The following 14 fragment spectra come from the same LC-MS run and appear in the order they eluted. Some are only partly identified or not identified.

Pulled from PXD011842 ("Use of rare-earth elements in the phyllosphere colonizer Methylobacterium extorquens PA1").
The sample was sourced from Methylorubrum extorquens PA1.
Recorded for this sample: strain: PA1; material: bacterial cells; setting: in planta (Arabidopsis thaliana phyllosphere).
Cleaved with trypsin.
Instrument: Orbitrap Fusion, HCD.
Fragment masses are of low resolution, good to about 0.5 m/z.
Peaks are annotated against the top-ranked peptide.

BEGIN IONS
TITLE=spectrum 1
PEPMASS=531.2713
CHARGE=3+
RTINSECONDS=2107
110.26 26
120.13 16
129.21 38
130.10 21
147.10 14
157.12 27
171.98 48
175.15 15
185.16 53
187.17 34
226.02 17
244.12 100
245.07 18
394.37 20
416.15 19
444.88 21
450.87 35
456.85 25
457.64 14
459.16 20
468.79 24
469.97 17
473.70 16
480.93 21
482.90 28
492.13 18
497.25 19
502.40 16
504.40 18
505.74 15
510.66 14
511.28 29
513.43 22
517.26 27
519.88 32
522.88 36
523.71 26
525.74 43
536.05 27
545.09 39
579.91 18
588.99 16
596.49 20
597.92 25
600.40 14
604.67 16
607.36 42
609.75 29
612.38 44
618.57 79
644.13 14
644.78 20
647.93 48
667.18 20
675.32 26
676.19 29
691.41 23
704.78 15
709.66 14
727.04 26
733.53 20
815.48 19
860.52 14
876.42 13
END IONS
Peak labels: 147.10 y1; 244.12 y2; 517.26 y5; 618.57 y13^2; 676.19 y14^2; 588.99 b12^2; 129.21 y1-H2O; 416.15 y4 or y10^2; 120.13 imm. F
Match: KLDEEFGAAGGTTAPK (35%)

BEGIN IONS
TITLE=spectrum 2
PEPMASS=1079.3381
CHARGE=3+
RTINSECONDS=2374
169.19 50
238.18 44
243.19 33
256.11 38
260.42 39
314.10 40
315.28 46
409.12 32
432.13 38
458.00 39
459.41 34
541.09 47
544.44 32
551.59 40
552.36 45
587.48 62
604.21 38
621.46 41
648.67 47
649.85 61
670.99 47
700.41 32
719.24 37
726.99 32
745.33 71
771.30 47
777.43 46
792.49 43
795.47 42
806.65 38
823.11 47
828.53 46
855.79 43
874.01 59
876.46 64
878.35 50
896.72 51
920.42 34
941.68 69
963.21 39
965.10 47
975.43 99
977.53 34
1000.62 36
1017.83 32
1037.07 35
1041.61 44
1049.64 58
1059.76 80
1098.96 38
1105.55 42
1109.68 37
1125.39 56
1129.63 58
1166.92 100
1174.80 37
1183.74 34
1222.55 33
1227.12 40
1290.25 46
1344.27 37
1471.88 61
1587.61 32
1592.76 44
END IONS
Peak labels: none
Match: unknown

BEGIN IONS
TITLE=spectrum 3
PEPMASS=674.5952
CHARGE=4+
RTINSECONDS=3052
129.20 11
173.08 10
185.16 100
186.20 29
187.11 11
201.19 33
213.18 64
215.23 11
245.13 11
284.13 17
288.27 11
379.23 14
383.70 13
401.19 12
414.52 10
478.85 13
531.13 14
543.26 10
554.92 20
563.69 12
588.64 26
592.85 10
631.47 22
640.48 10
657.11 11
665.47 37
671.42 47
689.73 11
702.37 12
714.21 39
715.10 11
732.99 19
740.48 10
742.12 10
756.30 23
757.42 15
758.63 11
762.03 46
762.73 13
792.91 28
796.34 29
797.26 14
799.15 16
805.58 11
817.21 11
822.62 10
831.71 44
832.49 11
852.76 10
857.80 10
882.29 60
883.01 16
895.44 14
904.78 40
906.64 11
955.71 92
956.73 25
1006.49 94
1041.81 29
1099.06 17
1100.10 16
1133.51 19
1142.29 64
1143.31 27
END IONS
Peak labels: none
Match: no reliable match

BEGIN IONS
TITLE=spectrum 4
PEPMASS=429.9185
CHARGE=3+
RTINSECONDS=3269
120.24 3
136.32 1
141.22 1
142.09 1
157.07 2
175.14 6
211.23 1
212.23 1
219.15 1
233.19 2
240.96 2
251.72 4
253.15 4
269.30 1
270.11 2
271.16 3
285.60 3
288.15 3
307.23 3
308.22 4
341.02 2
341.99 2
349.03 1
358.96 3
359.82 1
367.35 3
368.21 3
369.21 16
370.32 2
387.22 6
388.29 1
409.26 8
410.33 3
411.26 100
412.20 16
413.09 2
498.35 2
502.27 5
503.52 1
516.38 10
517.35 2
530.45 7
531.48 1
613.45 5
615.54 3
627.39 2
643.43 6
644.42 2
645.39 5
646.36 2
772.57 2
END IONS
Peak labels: none
Match: unassigned

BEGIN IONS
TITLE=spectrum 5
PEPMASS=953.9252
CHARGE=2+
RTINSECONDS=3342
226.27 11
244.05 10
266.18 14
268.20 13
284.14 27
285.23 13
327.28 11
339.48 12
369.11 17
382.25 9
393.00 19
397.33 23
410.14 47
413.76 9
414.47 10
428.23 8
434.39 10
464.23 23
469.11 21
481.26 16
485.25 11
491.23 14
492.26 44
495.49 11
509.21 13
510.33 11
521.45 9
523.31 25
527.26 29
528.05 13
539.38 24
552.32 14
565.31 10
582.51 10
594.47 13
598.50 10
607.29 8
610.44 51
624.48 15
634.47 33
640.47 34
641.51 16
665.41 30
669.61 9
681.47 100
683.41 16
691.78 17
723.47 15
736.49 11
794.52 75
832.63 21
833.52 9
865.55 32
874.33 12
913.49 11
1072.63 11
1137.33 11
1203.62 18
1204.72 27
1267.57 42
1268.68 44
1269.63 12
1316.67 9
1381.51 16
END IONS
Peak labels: none
Match: unassigned

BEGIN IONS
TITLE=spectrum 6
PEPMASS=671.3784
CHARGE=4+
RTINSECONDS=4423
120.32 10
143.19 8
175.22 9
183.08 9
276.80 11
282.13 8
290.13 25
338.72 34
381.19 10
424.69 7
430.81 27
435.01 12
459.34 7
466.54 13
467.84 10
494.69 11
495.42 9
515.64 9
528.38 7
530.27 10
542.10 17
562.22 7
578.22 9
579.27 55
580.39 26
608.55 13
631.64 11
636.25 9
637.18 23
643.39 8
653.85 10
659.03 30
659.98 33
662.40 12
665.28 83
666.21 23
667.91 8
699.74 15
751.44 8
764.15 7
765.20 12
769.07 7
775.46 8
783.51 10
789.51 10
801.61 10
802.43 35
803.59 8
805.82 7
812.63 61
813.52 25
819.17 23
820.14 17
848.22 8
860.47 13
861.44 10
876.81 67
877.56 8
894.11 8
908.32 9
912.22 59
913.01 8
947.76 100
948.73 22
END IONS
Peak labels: none
Match: no confident match

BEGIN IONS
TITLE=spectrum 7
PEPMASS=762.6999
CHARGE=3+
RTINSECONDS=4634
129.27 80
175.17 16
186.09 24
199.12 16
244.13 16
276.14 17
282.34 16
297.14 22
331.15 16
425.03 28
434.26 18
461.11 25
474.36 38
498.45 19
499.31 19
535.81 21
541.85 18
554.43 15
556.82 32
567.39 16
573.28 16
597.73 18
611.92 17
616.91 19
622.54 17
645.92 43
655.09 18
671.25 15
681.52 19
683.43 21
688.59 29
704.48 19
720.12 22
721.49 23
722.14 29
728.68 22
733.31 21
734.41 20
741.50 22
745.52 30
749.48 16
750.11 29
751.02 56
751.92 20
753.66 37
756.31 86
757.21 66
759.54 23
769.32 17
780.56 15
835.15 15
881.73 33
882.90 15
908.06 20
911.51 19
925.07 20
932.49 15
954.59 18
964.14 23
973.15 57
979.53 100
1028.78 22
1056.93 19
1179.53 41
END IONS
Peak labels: none
Match: unassigned

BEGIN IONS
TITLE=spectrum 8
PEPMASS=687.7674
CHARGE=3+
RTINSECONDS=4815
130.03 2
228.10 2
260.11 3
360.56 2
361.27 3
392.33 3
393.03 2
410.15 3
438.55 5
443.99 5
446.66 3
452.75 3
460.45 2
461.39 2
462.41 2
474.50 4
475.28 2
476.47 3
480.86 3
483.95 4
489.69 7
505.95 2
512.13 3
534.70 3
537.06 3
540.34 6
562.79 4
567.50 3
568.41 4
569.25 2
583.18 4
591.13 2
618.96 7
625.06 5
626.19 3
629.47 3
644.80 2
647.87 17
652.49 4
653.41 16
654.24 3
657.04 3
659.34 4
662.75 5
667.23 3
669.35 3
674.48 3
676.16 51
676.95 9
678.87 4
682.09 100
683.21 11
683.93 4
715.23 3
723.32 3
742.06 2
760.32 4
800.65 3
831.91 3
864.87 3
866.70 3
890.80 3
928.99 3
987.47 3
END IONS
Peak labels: none
Match: unknown

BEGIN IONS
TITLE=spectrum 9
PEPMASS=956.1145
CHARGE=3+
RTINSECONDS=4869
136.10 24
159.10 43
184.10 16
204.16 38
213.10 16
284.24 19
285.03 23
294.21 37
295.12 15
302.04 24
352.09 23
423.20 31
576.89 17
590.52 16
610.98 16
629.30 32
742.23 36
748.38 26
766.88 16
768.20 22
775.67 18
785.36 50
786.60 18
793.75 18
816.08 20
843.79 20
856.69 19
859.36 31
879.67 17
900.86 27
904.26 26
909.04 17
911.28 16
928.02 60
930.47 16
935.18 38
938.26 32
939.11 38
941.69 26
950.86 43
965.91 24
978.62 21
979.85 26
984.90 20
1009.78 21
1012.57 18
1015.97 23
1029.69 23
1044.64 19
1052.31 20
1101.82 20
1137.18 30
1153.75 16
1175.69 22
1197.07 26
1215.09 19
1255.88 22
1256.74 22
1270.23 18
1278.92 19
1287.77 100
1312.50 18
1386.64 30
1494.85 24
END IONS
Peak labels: none
Match: no reliable match

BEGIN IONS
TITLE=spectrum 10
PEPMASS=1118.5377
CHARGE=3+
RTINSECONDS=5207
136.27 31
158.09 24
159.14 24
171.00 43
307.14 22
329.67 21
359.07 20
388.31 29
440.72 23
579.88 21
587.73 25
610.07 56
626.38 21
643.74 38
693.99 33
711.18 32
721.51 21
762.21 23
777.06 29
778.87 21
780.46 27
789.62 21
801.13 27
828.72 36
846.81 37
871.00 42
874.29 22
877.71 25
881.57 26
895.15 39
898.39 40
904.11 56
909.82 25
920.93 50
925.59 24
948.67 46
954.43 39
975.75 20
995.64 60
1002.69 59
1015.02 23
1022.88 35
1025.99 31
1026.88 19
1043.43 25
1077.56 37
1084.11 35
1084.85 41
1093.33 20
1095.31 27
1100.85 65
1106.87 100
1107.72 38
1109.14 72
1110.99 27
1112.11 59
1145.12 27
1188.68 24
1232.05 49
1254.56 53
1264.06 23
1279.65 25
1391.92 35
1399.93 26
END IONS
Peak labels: none
Match: not identified

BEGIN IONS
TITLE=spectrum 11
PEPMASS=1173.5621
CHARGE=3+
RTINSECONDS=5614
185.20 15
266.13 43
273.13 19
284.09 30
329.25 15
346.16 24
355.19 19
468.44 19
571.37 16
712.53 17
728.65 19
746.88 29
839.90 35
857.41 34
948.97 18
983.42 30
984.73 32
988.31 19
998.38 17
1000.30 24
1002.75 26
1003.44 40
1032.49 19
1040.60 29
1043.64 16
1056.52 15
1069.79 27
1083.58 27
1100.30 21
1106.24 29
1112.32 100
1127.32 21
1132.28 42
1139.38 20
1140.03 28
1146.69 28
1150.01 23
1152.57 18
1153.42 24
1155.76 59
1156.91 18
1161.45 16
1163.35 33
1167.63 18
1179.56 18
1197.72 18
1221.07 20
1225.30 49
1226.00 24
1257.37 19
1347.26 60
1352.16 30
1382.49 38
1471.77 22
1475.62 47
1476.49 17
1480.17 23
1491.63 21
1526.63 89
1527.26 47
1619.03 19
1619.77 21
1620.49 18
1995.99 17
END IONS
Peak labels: none
Match: unidentified

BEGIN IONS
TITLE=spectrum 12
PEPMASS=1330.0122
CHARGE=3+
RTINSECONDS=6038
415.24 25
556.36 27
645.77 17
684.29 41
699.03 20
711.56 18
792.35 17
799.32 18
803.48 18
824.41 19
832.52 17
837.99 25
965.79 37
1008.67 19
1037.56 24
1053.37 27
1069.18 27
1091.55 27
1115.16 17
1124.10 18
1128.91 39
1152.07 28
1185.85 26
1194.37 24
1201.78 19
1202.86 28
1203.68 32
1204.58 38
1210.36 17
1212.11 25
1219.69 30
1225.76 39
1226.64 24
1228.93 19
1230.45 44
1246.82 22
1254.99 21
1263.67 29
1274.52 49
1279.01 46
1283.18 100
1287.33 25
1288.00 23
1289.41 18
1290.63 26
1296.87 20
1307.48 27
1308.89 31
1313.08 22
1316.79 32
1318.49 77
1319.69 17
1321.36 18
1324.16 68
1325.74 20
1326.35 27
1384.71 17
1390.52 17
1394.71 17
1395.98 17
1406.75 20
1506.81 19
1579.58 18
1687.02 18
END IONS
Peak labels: none
Match: none found

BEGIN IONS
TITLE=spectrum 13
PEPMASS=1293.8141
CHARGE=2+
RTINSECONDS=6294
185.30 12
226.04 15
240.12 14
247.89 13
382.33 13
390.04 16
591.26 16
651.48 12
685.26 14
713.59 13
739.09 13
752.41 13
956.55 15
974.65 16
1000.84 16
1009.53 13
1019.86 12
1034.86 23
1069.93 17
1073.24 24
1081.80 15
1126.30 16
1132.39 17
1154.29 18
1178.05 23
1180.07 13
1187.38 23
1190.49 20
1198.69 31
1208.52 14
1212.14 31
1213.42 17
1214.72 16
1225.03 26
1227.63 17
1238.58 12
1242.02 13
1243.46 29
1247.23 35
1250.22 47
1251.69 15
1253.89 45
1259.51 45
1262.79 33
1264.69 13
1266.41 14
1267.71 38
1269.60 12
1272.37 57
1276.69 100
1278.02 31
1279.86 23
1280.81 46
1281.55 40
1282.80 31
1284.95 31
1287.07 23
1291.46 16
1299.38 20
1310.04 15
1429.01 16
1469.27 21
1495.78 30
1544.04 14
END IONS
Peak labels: none
Match: unassigned

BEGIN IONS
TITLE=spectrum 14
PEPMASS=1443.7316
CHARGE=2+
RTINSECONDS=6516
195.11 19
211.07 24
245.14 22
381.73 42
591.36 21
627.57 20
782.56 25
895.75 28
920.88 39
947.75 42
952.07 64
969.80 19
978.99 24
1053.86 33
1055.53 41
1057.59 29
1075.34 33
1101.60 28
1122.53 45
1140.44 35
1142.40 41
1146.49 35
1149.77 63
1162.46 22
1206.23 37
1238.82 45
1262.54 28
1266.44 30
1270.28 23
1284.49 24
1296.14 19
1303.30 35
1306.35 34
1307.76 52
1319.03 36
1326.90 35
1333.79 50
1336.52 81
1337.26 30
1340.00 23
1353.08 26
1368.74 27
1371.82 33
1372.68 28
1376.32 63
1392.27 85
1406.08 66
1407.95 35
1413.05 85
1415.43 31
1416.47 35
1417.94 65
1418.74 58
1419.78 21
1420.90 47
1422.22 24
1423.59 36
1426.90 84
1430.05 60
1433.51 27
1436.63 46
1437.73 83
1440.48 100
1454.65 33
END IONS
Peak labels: none
Match: none found